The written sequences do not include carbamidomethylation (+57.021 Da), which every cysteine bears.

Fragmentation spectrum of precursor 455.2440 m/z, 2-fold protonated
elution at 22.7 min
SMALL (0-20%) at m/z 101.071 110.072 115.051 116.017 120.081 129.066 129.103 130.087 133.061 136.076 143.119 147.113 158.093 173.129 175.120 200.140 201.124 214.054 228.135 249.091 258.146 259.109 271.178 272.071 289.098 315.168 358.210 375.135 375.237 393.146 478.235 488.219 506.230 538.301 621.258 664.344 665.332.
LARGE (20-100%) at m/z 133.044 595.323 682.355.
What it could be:
* GGISGYSLR (confidence 99%)
Mods: none; Theoretical neutral mass: 908.4716 Da; Mass error: +2.1 ppm; Matched intensity: 61%; Bonds covered: 6 of 8; Source protein: Coagulation factor XI (F11, Q91Y47); Location: 366-374; Measured neutral mass: 908.473 Da; Order not fixed by the main ion series: S7-L8
Ion assignments:
175.120  y1 +R
375.237  y3 +SL
538.301  y4 +Y
595.323  y5 +G
682.355  y6 +S
115.051  b2 +GG
228.135  b3 +I
315.168  b4 +S
158.093  y1-NH3
271.178  y2-NH3
358.210  y3-NH3
664.344  y6-H2O
665.332  y6-NH3
200.140  a3
173.129  internal IS-CO
201.124  internal IS
258.146  internal GIS
136.076  Imm-Y

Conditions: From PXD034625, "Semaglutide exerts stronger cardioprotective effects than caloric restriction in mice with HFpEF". The sample under study is from Mus musculus. The peptides result from digestion with trypsin. The fragments were produced by HCD.